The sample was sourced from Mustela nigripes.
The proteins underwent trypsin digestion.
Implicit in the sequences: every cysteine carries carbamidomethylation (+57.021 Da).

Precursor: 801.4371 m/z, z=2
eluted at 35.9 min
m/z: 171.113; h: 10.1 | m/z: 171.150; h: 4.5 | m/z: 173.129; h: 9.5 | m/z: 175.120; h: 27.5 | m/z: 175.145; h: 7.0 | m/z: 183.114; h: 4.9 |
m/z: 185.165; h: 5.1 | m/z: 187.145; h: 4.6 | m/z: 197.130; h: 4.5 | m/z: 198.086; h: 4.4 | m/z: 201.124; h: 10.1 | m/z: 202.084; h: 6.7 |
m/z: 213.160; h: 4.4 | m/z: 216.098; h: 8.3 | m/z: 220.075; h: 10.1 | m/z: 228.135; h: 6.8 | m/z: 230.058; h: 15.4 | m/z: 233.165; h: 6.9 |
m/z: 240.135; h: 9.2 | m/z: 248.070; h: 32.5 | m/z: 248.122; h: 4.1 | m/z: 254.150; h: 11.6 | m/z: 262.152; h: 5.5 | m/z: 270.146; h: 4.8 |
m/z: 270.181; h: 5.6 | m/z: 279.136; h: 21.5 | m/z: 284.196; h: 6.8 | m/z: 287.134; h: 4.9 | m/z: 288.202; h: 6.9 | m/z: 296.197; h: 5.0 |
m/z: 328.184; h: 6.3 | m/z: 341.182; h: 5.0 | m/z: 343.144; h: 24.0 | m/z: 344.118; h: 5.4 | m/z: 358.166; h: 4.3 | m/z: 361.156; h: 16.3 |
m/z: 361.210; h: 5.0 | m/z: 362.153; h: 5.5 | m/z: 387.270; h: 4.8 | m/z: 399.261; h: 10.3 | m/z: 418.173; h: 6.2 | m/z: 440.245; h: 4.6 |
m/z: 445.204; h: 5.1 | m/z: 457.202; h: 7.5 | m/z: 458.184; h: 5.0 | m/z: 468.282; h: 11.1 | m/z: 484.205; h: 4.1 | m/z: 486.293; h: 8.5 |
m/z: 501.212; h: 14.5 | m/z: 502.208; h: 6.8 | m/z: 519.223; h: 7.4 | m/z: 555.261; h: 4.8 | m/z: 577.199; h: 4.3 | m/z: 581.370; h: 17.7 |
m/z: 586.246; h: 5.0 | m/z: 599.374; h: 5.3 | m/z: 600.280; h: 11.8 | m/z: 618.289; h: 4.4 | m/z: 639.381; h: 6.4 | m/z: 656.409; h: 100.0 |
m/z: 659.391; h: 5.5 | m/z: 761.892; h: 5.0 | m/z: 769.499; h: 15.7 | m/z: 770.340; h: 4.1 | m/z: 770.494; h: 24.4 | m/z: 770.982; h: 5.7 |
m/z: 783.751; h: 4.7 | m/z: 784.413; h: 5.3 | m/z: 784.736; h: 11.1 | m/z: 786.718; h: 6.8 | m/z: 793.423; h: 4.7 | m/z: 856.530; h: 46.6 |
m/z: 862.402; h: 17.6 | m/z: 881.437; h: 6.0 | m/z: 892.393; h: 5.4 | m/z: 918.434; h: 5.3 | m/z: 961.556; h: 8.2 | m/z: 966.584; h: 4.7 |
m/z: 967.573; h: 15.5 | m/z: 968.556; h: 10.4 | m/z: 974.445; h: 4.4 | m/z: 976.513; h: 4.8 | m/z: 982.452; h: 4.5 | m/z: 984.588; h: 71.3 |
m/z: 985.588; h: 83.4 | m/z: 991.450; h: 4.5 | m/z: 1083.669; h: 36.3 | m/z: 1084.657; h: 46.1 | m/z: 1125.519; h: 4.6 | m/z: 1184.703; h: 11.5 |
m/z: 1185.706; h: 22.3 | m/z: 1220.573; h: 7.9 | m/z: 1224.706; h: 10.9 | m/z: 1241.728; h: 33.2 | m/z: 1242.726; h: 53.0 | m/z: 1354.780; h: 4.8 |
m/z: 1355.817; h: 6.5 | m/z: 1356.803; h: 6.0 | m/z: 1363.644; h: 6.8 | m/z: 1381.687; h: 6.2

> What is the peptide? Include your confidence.
CSLGTVQSIPATVLR
Probability: 99%

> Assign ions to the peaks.
175.120: y1
288.202: y2
387.270: y3
656.409: y6
769.499: y7
856.530: y8
984.588: y9
1083.669: y10
1184.703: y11
1241.728: y12
248.070: b2
361.156: b3
418.173: b4
519.223: b5
618.289: b6
639.381: y6-NH3
966.584: y9-H2O
967.573: y9-NH3
1224.706: y12-NH3
230.058: b2-H2O
343.144: b3-H2O
501.212: b5-H2O
600.280: b6-H2O
220.075: a2
171.113: internal LG
173.129: internal SL-CO
183.114: internal SL-H2O
185.165: internal VL-CO
198.086: internal QS-H2O
201.124: internal SL
213.160: internal VL
216.098: internal QS
228.135: internal VQ
270.146: internal PAT
985.588: y9 iso1

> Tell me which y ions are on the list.
y1, y2, y3, y6, y7, y8, y9, y10, y11 and y12.

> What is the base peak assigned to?
m/z 656.409 is y6: the last 6 residues (PATVLR), charge 1+.